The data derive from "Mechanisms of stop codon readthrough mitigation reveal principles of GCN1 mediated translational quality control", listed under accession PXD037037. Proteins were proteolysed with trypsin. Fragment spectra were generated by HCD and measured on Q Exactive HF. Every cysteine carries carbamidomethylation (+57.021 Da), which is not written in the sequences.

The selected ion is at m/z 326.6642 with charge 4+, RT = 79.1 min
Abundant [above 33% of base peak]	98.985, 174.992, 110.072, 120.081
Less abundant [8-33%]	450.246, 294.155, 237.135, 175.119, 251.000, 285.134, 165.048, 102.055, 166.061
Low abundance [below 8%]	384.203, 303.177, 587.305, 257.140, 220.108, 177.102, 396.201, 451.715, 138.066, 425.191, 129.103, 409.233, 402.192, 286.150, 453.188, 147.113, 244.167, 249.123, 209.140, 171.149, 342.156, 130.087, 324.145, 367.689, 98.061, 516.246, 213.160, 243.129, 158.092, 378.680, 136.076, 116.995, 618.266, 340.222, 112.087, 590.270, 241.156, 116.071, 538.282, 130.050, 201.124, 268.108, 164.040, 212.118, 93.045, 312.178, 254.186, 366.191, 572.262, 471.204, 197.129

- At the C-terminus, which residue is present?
  R (arginine).

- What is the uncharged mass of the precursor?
  1302.628 Da, the result of (m/z minus 1.00728) times 4.

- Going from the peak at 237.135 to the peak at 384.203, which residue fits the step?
  The gap amounts to 147.068; the matching residue is phenylalanine (F) at residue mass 147.068.

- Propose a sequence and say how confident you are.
  VHFEGFHFQR (0.99)

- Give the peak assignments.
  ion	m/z
y1	175.12
y2	303.18
y3	450.25
y4	587.31
y4++	294.16
y5++	367.69
y6++	396.20
y9+++	402.19
b2	237.14
b3	384.20
y1-NH3	158.09
y2-NH3	286.15
y7-H2O++	451.72
b3-H2O	366.19
a2	209.14
int(HF-CO)	257.14
int(HF)	285.13
int(GFH)	342.16
imm E	102.06
imm H	110.07
imm R-NH3	112.09
imm F	120.08

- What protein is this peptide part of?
  Galectin (lec-10, G5EBV4, Caenorhabditis elegans), residues 135 to 144.